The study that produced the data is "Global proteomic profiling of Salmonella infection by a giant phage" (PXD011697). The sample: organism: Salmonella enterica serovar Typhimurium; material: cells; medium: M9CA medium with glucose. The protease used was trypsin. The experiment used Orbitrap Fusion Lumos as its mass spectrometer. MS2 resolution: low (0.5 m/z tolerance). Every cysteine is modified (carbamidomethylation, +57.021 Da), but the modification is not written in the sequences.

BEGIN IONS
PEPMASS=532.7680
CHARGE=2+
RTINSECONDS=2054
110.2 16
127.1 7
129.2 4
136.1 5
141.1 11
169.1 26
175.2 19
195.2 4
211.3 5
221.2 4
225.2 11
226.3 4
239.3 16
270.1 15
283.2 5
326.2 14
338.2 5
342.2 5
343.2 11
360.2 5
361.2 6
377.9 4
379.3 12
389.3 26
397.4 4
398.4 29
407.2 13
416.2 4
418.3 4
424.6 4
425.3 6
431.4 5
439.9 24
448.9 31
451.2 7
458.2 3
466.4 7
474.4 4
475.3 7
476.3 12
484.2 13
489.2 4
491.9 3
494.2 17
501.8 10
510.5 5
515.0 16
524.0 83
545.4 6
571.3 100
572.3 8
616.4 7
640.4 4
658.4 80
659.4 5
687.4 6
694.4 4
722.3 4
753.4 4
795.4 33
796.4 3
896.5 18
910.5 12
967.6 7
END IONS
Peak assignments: 175.2: y1+, 343.2: y3+, 474.4: y4+, 571.3: y5+, 658.4: y6+, 795.4: y7+, 398.4: y7++, 896.5: y8+, 448.9: y8++, 967.6: y9+, 484.2: y9++, 169.1: b2+, 270.1: b3+, 407.2: b4+, 494.2: b5+, 722.3: b7+, 326.2: y3-NH3+, 640.4: y6-H2O+, 439.9: y8-H2O++, 476.3: b5-H2O+, 141.1: a2+, 379.3: a4+, 389.3: b4-H2O+ or y7-H2O++, 524.0: prec-H2O++, 110.2: imm H, 572.3: y5+ iso1, 659.4: y6+ iso1, 796.4: y7+ iso1
Putative peptide: PATHSPMPAR
Chance of being right: 0.99
Not ruled out: none
Chemical formula: C45H73N15O13S | Mass error: -1.7 ppm | Cleavages seen: 8 of 9 | Measured neutral mass: 1063.521 Da | Order not fixed by the main ion series: P8-A9